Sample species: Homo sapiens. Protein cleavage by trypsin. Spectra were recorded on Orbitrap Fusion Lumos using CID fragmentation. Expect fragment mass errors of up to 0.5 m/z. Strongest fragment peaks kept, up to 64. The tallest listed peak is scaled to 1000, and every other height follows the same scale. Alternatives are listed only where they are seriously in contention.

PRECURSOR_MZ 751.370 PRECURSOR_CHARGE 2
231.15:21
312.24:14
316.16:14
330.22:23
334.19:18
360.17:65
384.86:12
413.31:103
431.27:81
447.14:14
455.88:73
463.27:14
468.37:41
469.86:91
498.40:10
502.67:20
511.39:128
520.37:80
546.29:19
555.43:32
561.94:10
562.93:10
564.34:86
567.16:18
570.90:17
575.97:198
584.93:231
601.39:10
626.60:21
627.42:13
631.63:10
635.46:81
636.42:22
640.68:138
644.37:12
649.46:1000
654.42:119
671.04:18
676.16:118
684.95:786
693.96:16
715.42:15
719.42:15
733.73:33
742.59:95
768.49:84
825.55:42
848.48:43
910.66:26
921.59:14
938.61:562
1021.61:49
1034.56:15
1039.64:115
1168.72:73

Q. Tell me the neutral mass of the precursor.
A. 1500.725 Da. Working: subtract the proton mass 1.00728 from the m/z, then multiply by 2.

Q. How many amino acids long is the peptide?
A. 12 residues long.

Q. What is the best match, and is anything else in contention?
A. (tmt)-THSVNGITEEAD (99%)

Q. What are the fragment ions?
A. 334.19: y3; 413.31: b6^2; 463.27: y4; 468.37: b2; 469.86: b7^2; 511.39: b8-H2O^2; 520.37: b8^2; 555.43: b3; 564.34: y5; 575.97: b9-H2O^2; 584.93: b9^2; 626.60: a4; 649.46: b10^2; 654.42: b4; 684.95: b11^2; 742.59: parent-H2O^2; 768.49: b5; 825.55: b6; 848.48: y8; 910.66: a7; 938.61: b7; 1021.61: b8-H2O; 1039.64: b8; 1168.72: b9